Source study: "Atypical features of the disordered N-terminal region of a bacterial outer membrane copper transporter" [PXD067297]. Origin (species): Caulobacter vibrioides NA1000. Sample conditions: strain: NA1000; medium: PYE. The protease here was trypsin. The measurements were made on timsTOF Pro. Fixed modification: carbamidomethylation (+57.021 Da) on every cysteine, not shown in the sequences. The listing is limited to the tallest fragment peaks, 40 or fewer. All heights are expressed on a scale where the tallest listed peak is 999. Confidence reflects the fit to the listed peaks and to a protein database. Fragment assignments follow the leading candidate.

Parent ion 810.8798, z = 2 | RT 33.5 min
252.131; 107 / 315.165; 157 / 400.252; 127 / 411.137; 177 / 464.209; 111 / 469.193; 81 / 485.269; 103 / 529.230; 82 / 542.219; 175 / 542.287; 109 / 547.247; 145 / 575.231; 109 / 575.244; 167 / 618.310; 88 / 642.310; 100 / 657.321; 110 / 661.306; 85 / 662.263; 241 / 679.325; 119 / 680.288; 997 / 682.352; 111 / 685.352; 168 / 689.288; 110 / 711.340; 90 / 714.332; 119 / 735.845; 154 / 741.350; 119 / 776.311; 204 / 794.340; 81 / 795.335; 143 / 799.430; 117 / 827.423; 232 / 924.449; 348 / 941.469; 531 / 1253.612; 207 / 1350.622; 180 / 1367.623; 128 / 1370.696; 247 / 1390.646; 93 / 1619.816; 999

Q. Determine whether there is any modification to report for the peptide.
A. No, there is none to report.

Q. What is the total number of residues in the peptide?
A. The peptide has 16 residues.

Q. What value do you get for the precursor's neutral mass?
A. 1619.745 Da. Working: subtract the proton mass 1.00728 from the m/z, then multiply by 2.

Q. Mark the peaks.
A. {"y4": 469.19, "y6": 680.29, "y7": 794.34, "b3": 315.17, "b5": 485.27, "b6": 542.29, "b7": 657.32, "b8": 714.33, "b9": 827.42, "b10": 941.47, "b13": 1253.61, "y7-H2O": 776.31, "b10-NH3": 924.45, "b14-H2O": 1350.62, "a9": 799.43, "int(PNTDF)": 575.24}

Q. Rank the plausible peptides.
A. VTNIGGDGLNPNTDFS (secure)

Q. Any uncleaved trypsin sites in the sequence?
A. None were missed.

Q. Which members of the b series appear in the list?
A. b3, b5, b6, b7, b8, b9, b10 and b13.

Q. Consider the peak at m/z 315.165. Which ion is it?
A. The signal at m/z 315.165 corresponds to b3, namely the first 3 residues (VTN), charge 1+.